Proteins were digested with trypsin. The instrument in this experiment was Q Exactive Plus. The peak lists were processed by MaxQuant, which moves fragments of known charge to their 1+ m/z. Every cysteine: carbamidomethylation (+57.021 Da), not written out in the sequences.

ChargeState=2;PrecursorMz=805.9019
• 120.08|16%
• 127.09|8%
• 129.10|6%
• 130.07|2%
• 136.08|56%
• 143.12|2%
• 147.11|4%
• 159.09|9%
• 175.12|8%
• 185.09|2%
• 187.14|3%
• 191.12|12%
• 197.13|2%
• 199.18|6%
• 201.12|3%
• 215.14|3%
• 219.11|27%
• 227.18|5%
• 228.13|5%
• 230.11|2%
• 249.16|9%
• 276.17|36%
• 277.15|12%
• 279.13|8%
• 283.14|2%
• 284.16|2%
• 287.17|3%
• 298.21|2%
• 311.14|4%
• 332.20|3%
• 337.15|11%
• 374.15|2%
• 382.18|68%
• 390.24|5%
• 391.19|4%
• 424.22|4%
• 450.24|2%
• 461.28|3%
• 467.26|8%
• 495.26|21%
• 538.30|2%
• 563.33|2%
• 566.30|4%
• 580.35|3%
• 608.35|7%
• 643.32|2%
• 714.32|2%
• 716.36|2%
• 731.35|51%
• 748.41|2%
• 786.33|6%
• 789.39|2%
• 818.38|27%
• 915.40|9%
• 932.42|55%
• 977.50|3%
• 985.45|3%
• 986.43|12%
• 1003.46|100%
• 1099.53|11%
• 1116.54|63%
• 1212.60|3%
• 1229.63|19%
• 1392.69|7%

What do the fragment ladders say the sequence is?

The precursor at m/z 805.9019 with charge 2+ has a neutral mass of 1609.789 Da.

The y-ion series, read from the C-terminus, with a start of 19.018 (water plus a proton):
y1 175.12: +156.10 = R
y2 276.17: +101.05 = T
y3 391.19: +115.02 = D
y 731.35: +340.16 = an open gap
y 818.38: +87.03 = S
y 932.42: +114.04 = N
y 1003.46: +71.04 = A
y 1116.54: +113.08 = L/I
y 1229.63: +113.09 = L/I
y 1392.69: +163.06 = Y
From the end of the y ladder to the whole peptide (MH+): 218.11 = a mass that would fit A + F

b-ion series, N-terminus onward, starting at 1.007 (a proton):
b2 219.11: +218.10 = a mass that would fit A + F
b3 382.18: +163.07 = Y
b4 495.26: +113.08 = L/I
b5 608.35: +113.09 = L/I

Sequence with mass gaps: [218.10 Da]YLLANS[340.16 Da]DTR. L is written for L/I.

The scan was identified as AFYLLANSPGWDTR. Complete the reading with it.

Gap 218.10 -> AF (218.106)
Gap 340.16 -> PGW (340.154)
Peptide mass: 1609.789 Da (calculated).

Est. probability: 0.99
Ions assigned:
120.08  Imm-F
136.08  Imm-Y
159.09  Imm-W
175.12  y1
185.09  SP internal
191.12  a2
199.18  LL-CO internal
219.11  b2
227.18  LL internal
249.16  YL-CO internal
276.17  y2
277.15  YL internal
283.14  FY-CO internal
298.21  LLA internal
311.14  FY internal
382.18  b3
390.24  YLL internal
391.19  y3
424.22  FYL internal
461.28  YLLA internal
467.26  a4
495.26  b4
580.35  a5
608.35  b5
714.32  y6-NH3
731.35  y6
818.38  y7
915.40  y8-NH3
932.42  y8
985.45  y9-H2O
986.43  y9-NH3
1003.46  y9
1116.54  y10
1212.60  y11-NH3
1229.63  y11
1392.69  y12